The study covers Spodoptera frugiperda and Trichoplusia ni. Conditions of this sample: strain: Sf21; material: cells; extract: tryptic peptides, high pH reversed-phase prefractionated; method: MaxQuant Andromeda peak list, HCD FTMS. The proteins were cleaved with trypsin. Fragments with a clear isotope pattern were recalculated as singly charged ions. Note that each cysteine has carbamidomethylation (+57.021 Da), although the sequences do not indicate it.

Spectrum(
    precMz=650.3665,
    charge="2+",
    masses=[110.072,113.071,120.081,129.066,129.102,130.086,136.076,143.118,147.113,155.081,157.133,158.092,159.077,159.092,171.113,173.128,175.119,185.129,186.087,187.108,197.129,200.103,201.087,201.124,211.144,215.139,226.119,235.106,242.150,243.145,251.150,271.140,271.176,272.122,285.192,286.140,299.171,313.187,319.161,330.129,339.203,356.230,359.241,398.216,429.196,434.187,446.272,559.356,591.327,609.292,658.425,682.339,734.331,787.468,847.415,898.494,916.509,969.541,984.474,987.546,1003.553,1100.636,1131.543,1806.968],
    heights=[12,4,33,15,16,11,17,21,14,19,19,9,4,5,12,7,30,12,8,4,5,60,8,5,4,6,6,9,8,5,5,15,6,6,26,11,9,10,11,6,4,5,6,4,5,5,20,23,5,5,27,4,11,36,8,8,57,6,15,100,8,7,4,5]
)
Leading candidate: AGAIAEEVISAIR
P(correct): 0.99
Molecular formula: C56H98N16O19
Error: -0.7 ppm
Intensity explained: 60%
Bonds covered: 10 of 12
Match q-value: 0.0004
Precursor neutral mass: 1298.718 Da
Assigned peaks: [(129.066, "b2"), (157.133, "int(AI-CO)"), (158.092, "y1-NH3"), (159.077, "int(SA)"), (173.128, "int(IS-CO)"), (175.119, "y1"), (185.129, "int(AI)"), (200.103, "b3"), (201.087, "int(AE)"), (201.124, "int(IS)"), (242.150, "int(GAI)"), (271.176, "y2-NH3"), (285.192, "a4"), (313.187, "b4"), (330.129, "int(AEE)"), (359.241, "y3"), (429.196, "int(AEEV)"), (446.272, "y4"), (559.356, "y5"), (658.425, "y6"), (787.468, "y7"), (898.494, "y8-H2O"), (916.509, "y8"), (969.541, "y9-H2O"), (987.546, "y9"), (1100.636, "y10")]